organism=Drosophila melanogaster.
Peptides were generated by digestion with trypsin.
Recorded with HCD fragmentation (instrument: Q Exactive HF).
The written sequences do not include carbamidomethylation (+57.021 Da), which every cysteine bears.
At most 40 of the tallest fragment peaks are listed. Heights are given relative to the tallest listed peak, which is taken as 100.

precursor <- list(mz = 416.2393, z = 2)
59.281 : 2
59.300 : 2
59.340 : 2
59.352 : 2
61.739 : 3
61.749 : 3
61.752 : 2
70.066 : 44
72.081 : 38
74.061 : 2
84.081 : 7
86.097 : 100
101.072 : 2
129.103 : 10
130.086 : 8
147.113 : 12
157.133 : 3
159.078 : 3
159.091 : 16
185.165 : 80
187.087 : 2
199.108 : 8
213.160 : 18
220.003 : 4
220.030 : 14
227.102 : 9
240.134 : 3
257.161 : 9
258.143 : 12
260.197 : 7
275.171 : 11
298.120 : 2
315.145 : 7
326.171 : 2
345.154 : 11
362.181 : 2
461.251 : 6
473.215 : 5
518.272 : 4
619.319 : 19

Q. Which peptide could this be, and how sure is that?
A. LVTGWQK 0.99

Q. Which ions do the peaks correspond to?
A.
147.11,y1
275.17,y2
461.25,y3
518.27,y4
619.32,y5
213.16,b2
129.10,y1-H2O
130.09,y1-NH3
257.16,y2-H2O
258.14,y2-NH3
185.17,a2
159.08,TG internal
315.15,WQ internal
345.15,TGW internal
473.22,TGWQ internal
72.08,V immonium
74.06,T immonium
84.08,K-NH3 immonium
86.10,L/I immonium
101.07,Q immonium
159.09,W immonium

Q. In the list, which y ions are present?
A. y1, y2, y3, y4 and y5.

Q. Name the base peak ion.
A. The ion at m/z 86.097 is L/I immonium, corresponding to the immonium ion of leucine or isoleucine.